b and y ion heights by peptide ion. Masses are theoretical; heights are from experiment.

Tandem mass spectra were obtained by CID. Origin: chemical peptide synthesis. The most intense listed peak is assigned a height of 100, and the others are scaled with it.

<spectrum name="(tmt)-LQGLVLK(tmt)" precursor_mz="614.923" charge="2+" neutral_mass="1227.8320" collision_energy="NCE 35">
<mz>343.254 376.276 443.800 471.313 489.360 528.334 588.428 641.418 701.512 740.487 758.534 853.571 886.592</mz>
<I>78 75 11 71 94 43 70 67 22 81 100 51 98</I>
<ann>"b1" "y1" "y6++" "b2" "y2" "b3" "y3" "b4" "y4" "b5" "y5" "b6" "y6"</ann>
</spectrum>

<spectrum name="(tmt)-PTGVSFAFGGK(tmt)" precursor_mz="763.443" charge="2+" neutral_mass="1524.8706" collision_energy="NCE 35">
<mz>327.223 376.276 428.271 433.297 485.292 490.319 584.361 637.387 671.393 708.424 818.461 855.493 889.498 942.525 1036.567 1041.593 1093.588 1098.615 1150.609 1199.662</mz>
<I>2 41 40 25 61 92 100 94 55 77 44 40 64 89 29 15 10 27 6 6</I>
<ann>"b1" "y1" "b2" "y2" "b3" "y3" "b4" "y4" "b5" "y5" "b6" "y6" "b7" "y7" "b8" "y8" "b9" "y9" "b10" "y10"</ann>
</spectrum>

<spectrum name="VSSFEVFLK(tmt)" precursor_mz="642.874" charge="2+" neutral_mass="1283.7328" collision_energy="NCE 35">
<mz>376.276 489.360 506.307 550.251 593.339 636.428 649.319 735.497 796.388 864.539 909.472</mz>
<I>43 24 3 11 100 25 2 9 8 4 12</I>
<ann>"y1" "y2" "y6++" "b5" "y8++" "y3" "b6" "y4" "b7" "y5" "b8"</ann>
</spectrum>